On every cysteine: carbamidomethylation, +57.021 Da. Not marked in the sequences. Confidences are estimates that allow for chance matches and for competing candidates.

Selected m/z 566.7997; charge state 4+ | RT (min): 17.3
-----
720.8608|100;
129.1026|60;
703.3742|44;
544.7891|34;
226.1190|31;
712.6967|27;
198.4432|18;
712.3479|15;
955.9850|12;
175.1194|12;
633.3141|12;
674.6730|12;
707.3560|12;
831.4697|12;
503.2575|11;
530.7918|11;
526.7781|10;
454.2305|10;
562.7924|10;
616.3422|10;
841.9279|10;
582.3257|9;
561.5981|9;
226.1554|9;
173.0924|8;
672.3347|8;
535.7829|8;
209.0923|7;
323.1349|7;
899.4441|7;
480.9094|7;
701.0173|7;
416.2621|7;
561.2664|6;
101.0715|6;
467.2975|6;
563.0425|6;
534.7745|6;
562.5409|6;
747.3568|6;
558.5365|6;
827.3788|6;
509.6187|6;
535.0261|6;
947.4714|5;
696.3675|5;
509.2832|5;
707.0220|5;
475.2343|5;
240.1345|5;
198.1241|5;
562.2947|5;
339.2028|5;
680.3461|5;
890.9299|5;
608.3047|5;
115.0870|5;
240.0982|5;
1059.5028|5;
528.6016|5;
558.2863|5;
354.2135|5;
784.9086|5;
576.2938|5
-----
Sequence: KPQLN(+0.98)NKPQRPSQNGCQIR (good)
Mods: deamidation on N5
Calculated mass: 2263.1604 Da
Neutral mass: 2263.170 Da
Order not shown by the fragments: P11-Q13, Q17-I18
Peak identities: 175.12 y1 +R, 416.26 y3 +QI, 576.29 y4 +C, 633.31 y5 +G, 747.36 y6 +N, 1059.50 y9 +PSQ, 608.30 y10++ +R, 672.33 y11++ +Q, 720.86 y12++ +P, 480.91 y12+++, 784.91 y13++ +K, 841.93 y14++ +N, 899.44 y15++ +N(+0.98), 955.99 y16++ +L, 680.35 y17+++ +Q, 712.70 y18+++ +P, 534.77 y18++++, 226.16 b2 +KP, 354.21 b3 +Q, 467.30 b4 +L, 582.33 b5 +N(+0.98), 696.37 b6 +N, 558.29 y4-H2O, 712.35 y12-NH3++, 890.93 y15-NH3++, 947.47 y16-NH3++, 562.29 p-H2O++++, 562.54 p-NH3++++, 198.12 int PQ-CO, 226.12 int PQ, 339.20 int PQL, 454.23 int PQLN(+0.98), 101.07 imm Q, 535.03 y18++++ M+1, 562.79 p-NH3++++ M+1, 563.04 p-NH3++++ M+2

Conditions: Sample species: Homo sapiens. Experimental condition: strain: HEK293; material: cells; fraction: 10. Digest: trypsin. Fragmentation: HCD.